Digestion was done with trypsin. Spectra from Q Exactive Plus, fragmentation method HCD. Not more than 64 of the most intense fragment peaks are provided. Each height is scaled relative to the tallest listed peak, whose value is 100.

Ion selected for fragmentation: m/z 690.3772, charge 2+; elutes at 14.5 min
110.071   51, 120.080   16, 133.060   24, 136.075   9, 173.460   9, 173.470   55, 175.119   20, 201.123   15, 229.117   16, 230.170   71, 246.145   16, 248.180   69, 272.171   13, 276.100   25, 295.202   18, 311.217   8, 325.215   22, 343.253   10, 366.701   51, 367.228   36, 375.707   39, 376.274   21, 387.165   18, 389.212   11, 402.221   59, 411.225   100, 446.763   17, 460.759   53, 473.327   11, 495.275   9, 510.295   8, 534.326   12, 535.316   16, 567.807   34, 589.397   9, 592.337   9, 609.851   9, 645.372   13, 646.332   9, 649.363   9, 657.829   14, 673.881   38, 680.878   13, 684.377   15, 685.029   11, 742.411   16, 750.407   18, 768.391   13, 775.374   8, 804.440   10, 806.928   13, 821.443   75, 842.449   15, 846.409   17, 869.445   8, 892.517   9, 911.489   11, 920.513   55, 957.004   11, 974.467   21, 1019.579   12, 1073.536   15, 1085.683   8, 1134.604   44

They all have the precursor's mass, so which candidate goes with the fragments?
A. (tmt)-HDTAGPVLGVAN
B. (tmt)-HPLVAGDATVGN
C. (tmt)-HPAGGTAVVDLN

(tmt)-HPAGGTAVVDLN, candidate C.

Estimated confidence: 99%
Peak identities:
110.071 imm. H
133.060 y1
229.117 y2-NH3
230.170 intact tag
246.145 y2
366.701 b6-H2O 2+
367.228 b1
375.707 b6 2+
402.221 b7-H2O 2+
411.225 b7 2+
460.759 b8 2+
510.295 b9 2+
535.316 b3
567.807 b10 2+
592.337 b4
649.363 b5
750.407 b6
821.443 b7
892.517 a8
920.513 b8
1019.579 b9
1134.604 b10